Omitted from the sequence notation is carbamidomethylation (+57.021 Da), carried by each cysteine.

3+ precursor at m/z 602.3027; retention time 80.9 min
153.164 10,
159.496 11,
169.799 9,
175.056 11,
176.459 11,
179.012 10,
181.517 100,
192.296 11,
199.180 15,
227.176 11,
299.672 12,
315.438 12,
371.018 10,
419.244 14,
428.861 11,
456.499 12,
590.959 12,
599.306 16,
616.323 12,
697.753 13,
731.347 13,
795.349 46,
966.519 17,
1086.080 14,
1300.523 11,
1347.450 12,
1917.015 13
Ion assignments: 199.180 [a2] | 227.176 [b2] | 419.244 [y3] | 599.306 [b5] | 616.323 [y5-CH4SO] | 731.347 [y6-CH4SO] | 795.349 [y6]
Likeliest peptide: LLENEIANLDNM[Oxidation]IMR - probable
Calculated mass: 1803.8859 Da
Error: +0.2 ppm
Explained intensity: 28%
Taxon: Chlamydomonas reinhardtii
Residues whose order the peaks leave open: E3-E5, I6-L9, D10-M12, I13-R15

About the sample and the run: Sample species: Chlamydomonas reinhardtii. Recorded for this sample: strain: CC-4422 (dhc1b-3, mt+); genotype: dhc1b-3 temperature-sensitive dynein-2 heavy chain mutant; material: cilia; treatment: 34 °C for 10 hours, in situ DSSO cross-linking; medium: Tris-acetate-phosphate (TAP); extract: DSSO cross-linked peptides, size exclusion chromatography fraction; fraction: SEC C4. The protease used was trypsin. Note that the instrument was Orbitrap Eclipse.